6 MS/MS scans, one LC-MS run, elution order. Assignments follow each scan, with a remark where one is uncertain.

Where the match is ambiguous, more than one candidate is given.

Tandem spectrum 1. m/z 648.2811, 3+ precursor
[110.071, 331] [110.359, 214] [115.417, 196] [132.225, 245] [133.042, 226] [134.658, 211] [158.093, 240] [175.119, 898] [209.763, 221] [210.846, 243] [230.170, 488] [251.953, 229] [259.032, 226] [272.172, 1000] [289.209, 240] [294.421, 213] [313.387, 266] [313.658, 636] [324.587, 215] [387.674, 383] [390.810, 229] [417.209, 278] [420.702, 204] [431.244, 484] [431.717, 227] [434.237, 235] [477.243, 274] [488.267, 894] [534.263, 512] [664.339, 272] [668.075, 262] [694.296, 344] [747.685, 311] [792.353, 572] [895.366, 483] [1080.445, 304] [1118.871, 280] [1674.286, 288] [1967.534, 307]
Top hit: (+229.16)-GSGGC(+57.02)SGAGGASNC(+57.02)GTGSGR
Est. probability: 90%
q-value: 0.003
Labelled peaks: 175.12 (y1), 488.27 (b4), 792.35 (b7), 534.26 (y6), 230.17 (whole tag), 431.24 (b3), 895.37 (y9), 694.30 (y7), 1080.45 (y12), 477.24 (y5), 158.09 (y1-NH3), 133.04 (C(cam) immonium)

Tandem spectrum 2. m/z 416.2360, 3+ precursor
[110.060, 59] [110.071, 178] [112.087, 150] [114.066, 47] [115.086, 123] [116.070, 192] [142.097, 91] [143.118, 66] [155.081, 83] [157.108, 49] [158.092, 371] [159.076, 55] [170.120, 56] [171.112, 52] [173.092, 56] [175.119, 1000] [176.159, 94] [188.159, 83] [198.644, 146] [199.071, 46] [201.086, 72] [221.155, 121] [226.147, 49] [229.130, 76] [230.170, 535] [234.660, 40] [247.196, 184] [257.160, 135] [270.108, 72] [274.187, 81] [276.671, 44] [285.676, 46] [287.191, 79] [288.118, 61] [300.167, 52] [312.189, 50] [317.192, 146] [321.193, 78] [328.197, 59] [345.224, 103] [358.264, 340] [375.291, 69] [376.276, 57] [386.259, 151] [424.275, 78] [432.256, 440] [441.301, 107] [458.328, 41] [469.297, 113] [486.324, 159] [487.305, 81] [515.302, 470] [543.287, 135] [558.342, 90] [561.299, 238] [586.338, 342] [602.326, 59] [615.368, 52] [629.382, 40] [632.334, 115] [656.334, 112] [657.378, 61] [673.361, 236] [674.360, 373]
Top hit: (+229.16)-KQEAESAVR
Est. probability: 50%
Competing matches: K(+229.16)QEAESAVR (confidence 45%)
Too few site-determining ions to place the modification firmly.
Labelled peaks (best match): 175.12 (y1), 230.17 (whole tag), 432.26 (y4), 158.09 (y1-NH3), 358.26 (b1), 561.30 (y5), 486.32 (b2), 112.09 (R-NH3 immonium), 257.16 (y2-NH3), 543.29 (y5-H2O), 632.33 (y6), 469.30 (b2-NH3), 345.22 (y3), 274.19 (y2), 270.11 (int AES-H2O), 288.12 (int AES), 328.20 (y3-NH3), 615.37 (b3), 157.11 (y1-H2O), 458.33 (a2), 234.66 (b2-H2O²⁺)

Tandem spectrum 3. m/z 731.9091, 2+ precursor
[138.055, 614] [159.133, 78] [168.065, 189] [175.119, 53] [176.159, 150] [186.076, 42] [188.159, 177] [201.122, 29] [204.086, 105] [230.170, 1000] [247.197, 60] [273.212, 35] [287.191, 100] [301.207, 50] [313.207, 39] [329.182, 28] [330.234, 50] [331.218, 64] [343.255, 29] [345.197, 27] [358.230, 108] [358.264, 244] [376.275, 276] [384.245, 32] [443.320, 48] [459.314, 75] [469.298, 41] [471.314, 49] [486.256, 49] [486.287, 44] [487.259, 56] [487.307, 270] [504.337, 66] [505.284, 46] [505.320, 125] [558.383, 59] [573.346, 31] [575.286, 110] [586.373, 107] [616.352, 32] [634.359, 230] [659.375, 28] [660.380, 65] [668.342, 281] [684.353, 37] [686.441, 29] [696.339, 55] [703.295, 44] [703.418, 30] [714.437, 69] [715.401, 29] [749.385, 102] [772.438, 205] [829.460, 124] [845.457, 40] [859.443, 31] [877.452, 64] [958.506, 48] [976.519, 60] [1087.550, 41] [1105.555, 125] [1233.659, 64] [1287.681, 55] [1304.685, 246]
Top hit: K(+229.16)EVQDEEK(+229.16)
Est. probability: 85%
Competing matches: (+229.16)-KEVQDEEK(+229.16) (confidence 10%)
Too few site-determining ions to place the modification firmly.
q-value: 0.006
Labelled peaks (best match): 230.17 (whole tag), 376.28 (y1), 487.31 (b2), 358.26 (y1-H2O), 634.36 (y3), 505.32 (y2), 1105.56 (y7), 829.46 (b5), 586.37 (b3), 749.39 (y4), 459.31 (a2), 714.44 (b4), 877.45 (y5), 976.52 (y6), 558.38 (a3), 958.51 (b6), 469.30 (b2-H2O), 1087.55 (b7), 616.35 (y3-H2O), 859.44 (y5-H2O), 686.44 (a4)

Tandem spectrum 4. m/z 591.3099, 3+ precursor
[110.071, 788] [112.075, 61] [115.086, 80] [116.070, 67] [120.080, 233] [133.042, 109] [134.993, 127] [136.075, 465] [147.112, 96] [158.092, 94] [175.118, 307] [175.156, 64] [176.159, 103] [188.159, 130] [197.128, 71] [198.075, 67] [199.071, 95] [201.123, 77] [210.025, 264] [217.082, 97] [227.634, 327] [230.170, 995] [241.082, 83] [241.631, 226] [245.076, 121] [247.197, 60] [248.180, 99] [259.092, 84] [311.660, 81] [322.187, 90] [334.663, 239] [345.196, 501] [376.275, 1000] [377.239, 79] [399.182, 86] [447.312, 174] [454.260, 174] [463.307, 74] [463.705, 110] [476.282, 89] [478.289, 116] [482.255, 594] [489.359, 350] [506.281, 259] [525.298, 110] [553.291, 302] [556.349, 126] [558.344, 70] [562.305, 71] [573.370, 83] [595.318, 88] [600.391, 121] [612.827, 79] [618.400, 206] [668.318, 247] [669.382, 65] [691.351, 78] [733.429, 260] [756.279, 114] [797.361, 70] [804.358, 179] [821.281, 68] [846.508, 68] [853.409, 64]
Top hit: (+229.16)-DHAN(+0.98)EELDELK(+229.16)
Est. probability: 99%
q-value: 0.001
Labelled peaks: 376.28 (y1), 230.17 (whole tag), 110.07 (H immonium), 482.26 (b2), 345.20 (b1), 489.36 (y2), 553.29 (b3), 733.43 (y4), 668.32 (b4), 334.66 (b4²⁺), 241.63 (b2²⁺), 618.40 (y3), 454.26 (a2), 245.08 (int N(+0.98)E), 600.39 (y3-H2O), 463.71 (b6²⁺), 525.30 (a3), 217.08 (int N(+0.98)E-CO), 399.18 (b5²⁺), 259.09 (int EE), 241.08 (int EE-H2O), 797.36 (b5), 846.51 (y5)

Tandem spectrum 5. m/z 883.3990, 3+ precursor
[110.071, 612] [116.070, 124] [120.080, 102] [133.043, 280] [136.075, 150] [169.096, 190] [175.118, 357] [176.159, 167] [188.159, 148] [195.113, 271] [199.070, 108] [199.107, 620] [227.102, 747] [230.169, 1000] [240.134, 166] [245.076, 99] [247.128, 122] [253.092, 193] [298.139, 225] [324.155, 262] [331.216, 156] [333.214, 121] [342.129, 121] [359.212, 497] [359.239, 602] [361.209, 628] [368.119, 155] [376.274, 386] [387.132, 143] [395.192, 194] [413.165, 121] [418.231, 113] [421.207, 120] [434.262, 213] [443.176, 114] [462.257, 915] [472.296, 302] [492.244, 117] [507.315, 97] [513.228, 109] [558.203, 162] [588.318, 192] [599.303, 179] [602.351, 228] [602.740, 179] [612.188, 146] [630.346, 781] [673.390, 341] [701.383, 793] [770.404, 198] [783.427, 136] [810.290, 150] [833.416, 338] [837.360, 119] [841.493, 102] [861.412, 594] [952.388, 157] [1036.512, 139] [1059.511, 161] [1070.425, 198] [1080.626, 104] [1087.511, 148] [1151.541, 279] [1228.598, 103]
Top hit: (+229.16)-MTPAAC(+57.02)PEPPPEAPTEDDHDEL
Est. probability: 85%
Competing matches: anything else (confidence 15%)
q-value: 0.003
Labelled peaks: 230.17 (whole tag), 462.26 (b2), 701.38 (b5), 630.35 (b4), 361.21 (b1), 110.07 (H immonium), 861.41 (b6), 673.39 (a5), 833.42 (a6), 133.04 (C(cam) immonium), 324.16 (int PEP), 602.35 (a4), 298.14 (int PEA), 434.26 (a2), 1070.43 (y9), 395.19 (int PPEA), 240.13 (int PAA), 558.20 (int PTEDD), 1059.51 (a8), 368.12 (int DDH), 1087.51 (b8), 387.13 (int C(+57.02)PE), 333.21 (a1), 421.21 (int PEPP), 492.24 (int PPPEA), 443.18 (int PTED), 513.23 (y4)

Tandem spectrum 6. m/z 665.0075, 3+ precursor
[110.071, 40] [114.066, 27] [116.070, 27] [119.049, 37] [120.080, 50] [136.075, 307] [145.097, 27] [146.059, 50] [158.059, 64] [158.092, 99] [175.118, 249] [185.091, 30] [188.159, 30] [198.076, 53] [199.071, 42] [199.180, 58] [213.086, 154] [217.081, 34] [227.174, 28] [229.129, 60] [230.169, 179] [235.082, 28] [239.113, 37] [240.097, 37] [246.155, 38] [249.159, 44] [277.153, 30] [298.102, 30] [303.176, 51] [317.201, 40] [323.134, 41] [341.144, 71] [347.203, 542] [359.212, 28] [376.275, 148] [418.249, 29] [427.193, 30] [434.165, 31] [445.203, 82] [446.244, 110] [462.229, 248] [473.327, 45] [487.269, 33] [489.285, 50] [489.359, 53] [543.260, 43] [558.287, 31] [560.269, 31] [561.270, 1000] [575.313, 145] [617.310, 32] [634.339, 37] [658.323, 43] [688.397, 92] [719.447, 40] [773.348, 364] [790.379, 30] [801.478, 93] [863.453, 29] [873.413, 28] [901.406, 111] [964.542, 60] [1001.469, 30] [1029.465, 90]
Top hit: (+229.16)-SEDPDQQYLILN(+0.98)TAR
Est. probability: 99%
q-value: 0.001
Labelled peaks: 561.27 (b3), 347.20 (y3), 773.35 (b5), 136.08 (Y immonium), 175.12 (y1), 462.23 (y4), 230.17 (whole tag), 213.09 (int DP), 575.31 (y5), 901.41 (b6), 446.24 (b2), 158.09 (y1-NH3), 801.48 (y7), 688.40 (y6), 1029.47 (b7), 445.20 (y4-NH3), 341.14 (int PDQ), 964.54 (y8), 229.13 (y2-NH3), 199.18 (int LI-CO), 249.16 (int YL-CO), 543.26 (b3-H2O), 658.32 (b4), 199.07 (int N(+0.98)T-H2O), 317.20 (b1), 246.16 (y2), 217.08 (int N(+0.98)T), 558.29 (y5-NH3), 185.09 (int DP-CO), 1001.47 (a7), 277.15 (int YL), 418.25 (a2), 873.41 (a6), 227.17 (int LI)

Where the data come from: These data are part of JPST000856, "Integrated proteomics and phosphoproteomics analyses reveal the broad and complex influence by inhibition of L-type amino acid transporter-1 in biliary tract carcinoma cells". Species sampled: Homo sapiens. Cells treated with JPH203 for 1 day; proteins digested, TMT-labelled, phosphopeptides enriched by immobilized metal affinity chromatography (IMAC) or whole proteome analysed; fractionated; LC-MS/MS on Q Exactive with MS2-based TMT quantitation. The digestion used trypsin. Which instrument? Q Exactive.